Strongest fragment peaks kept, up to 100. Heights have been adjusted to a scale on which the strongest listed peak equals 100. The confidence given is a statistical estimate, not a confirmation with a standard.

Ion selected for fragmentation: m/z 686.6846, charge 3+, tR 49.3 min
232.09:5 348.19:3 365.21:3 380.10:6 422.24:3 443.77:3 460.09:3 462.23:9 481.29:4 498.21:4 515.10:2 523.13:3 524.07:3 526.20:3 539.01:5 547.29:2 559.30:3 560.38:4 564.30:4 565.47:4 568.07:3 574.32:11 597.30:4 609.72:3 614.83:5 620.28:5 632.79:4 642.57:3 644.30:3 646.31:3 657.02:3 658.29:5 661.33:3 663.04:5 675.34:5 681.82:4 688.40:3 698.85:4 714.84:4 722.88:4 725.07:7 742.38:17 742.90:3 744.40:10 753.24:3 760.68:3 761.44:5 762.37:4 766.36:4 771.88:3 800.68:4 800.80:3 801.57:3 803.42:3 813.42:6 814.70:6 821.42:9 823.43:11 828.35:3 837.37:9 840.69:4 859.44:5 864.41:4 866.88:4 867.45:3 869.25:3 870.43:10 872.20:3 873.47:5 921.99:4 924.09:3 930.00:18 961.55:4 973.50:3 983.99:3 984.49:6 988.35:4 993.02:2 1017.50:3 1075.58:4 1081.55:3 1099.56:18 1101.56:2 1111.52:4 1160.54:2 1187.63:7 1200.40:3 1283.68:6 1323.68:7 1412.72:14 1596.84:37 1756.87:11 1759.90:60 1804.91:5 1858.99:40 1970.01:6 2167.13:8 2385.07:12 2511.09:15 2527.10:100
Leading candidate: AQVYLAQGKPEEGLAELNK
Reliability: high
Formula: C91H148N24O30
Monoisotopic mass: 2057.0793 Da
Precursor mass error: -23.0 ppm
Matched intensity: 35%
Measured neutral mass: 2057.032 Da
Residues whose order the peaks leave open: A1-Q2, Q7-K9, P10-E11, E12-L14, A15-K19
Fragment annotation: 1759.90: y16 | 1858.99: y17 | 1596.84: y15 | 1099.56: y10 | 930.00: y17++ | 742.38: y14++ | 1412.72: y13 | 574.32: y5 | 462.23: b4 | 1970.01: y18-NH3 | 813.42: b8-H2O | 984.49: y9-H2O | 873.47: y8 | 742.90: b14++ | 1081.55: y10-H2O

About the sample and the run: Peptides were produced with trypsin as the protease. The mass spectrometer used for acquisition was timsTOF Pro.